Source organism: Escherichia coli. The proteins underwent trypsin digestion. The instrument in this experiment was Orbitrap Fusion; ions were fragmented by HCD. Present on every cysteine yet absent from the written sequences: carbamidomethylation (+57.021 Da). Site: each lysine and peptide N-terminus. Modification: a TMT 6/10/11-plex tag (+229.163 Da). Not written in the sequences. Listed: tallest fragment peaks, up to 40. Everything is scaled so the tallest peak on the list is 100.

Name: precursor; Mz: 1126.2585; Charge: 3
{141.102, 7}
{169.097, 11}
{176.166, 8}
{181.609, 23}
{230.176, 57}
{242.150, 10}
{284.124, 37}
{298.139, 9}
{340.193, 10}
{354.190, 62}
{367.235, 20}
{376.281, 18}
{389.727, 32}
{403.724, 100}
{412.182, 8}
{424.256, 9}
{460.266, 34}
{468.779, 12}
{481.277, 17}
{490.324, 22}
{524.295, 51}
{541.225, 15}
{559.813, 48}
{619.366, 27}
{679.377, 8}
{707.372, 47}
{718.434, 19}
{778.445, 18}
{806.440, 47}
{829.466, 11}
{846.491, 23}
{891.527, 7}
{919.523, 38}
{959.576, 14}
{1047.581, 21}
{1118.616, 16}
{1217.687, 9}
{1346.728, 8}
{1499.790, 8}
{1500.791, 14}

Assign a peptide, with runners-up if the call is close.
HGGPEVLQAVEFTPADPAENEIQVENK
Match probability: 0.99
Close rivals: n/a

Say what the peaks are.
{"141.102": "int(PA-CO)", "169.097": "int(PA)", "242.150": "int(LQ)", "284.124": "int(GPE)", "298.139": "int(PAE)", "354.190": "b5 2+", "367.235": "b1", "376.281": "y1", "403.724": "b6 2+", "412.182": "int(PAEN)", "424.256": "b2", "460.266": "b7 2+", "481.277": "b3", "490.324": "y2", "524.295": "b8 2+", "541.225": "int(PAENE)", "559.813": "b9 2+", "619.366": "y3", "679.377": "a5", "707.372": "b5", "718.434": "y4", "778.445": "a6", "806.440": "b6", "829.466": "y5-NH3", "846.491": "y5", "891.527": "a7", "919.523": "b7", "959.576": "y6", "1047.581": "b8", "1118.616": "b9", "1217.687": "b10", "1346.728": "b11", "1499.790": "y11", "1500.791": "y11 isotope"}

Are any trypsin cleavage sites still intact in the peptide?
Count: 0.

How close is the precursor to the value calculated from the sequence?
Since the calculated m/z is 1126.2524, the error works out to +5.5 ppm.

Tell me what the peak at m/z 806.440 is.
Peak m/z 806.440 -> b6: the first 6 residues (HGGPEV), charge 1+.

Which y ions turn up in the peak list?
y1, y2, y3, y4, y5, y6 and y11.